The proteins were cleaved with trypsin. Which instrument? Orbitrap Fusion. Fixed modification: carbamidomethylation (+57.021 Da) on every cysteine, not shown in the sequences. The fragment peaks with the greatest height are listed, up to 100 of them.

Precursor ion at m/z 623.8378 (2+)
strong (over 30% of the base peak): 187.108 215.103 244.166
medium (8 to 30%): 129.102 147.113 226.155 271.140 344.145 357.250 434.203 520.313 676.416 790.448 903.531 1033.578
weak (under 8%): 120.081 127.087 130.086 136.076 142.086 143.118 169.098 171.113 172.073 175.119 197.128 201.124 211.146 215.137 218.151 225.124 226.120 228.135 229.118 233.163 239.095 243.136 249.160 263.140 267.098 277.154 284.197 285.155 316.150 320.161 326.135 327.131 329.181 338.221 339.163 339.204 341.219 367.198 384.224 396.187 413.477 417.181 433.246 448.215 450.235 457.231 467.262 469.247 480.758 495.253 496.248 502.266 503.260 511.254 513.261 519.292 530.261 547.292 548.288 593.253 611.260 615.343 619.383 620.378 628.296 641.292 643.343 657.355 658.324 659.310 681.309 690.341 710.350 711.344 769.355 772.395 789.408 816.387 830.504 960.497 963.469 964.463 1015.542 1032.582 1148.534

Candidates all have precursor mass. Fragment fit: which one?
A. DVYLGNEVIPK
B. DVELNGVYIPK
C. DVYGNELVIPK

Best fit: B
How many b and y ions does each candidate match? 5 for A, 12 for B and 5 for C.

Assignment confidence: very high
Identified fragments:
  129.10 y1-H2O
  130.09 y1-NH3
  136.08 imm Y
  147.11 y1
  172.07 internal NG
  187.11 a2
  201.12 internal VE-CO
  211.15 internal IP
  215.10 b2
  215.14 internal EL-CO
  225.12 internal EL-H2O
  226.16 y2-H2O
  228.14 internal LN
  229.12 internal VE
  243.14 internal EL
  244.17 y2
  249.16 internal YI-CO
  263.14 internal VY
  271.14 internal NGV
  277.15 internal YI
  285.16 internal LNG
  316.15 a3
  320.16 internal GVY
  326.14 b3-H2O
  344.15 b3
  357.25 y3
  384.22 internal LNGV
  433.25 internal GVYI
  434.20 internal NGVY
  457.23 b4
  520.31 y4
  611.26 b6-NH3
  619.38 y5
  628.30 b6
  790.45 y7
  903.53 y8
  1015.54 y9-NH3
  1032.58 y9